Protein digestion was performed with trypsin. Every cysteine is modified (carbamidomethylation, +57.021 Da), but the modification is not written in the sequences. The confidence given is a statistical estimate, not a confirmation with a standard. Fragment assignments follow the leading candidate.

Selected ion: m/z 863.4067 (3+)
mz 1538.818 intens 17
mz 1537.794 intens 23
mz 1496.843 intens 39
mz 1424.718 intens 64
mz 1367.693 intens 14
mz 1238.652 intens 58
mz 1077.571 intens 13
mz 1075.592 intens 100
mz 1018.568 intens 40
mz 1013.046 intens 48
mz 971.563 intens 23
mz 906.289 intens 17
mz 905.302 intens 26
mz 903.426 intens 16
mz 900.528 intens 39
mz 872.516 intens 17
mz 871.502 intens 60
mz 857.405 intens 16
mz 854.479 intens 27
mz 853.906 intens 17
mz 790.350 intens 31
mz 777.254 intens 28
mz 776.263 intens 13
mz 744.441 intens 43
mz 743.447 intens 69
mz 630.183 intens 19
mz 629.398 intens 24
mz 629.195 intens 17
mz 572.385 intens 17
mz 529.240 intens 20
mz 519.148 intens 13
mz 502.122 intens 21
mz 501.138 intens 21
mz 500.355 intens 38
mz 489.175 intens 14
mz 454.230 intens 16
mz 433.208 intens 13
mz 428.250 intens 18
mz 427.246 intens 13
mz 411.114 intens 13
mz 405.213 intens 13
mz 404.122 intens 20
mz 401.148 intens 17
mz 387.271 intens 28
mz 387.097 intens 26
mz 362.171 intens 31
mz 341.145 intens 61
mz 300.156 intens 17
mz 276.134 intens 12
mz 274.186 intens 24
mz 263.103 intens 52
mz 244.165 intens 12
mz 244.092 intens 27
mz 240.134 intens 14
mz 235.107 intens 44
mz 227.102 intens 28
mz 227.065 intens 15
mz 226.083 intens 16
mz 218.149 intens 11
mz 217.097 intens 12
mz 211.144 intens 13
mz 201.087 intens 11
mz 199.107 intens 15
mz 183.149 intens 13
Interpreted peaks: 274.19 = y2, 387.27 = y3, 500.36 = y4, 629.40 = y5, 743.45 = y6, 871.50 = y7, 1018.57 = y8, 1075.59 = y9, 1238.65 = y10, 1367.69 = y11, 1424.72 = y12, 1537.79 = y13, 244.09 = b2, 404.12 = b3, 519.15 = b4, 854.48 = y7-NH3, 427.25 = y7-H2O(2+), 226.08 = b2-H2O, 227.07 = b2-NH3, 387.10 = b3-NH3, 501.14 = b4-H2O, 502.12 = b4-NH3, 629.20 = b5-H2O, 630.18 = b5-NH3, 776.26 = b6-H2O, 777.25 = b6-NH3, 905.30 = b7-H2O, 906.29 = b7-NH3, 857.41 = prec-H2O(3+), 276.13 = int. QF, 300.16 = int. LGE, 405.21 = int. FEK, 428.25 = int. EKLG
Rank 1: QN[Deamidated]CDQFEKLGEYGFQNELIVR
Confidence: 99%
Modifications: deamidation on N2
Chemical formula: C113H170N30O38S
Mass error: -1.2 ppm
Matched intensity: 56%
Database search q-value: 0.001
Observed mass: 2587.198 Da
Order not fixed by the main ion series: Q1-N2, Q5-K8, V20-R21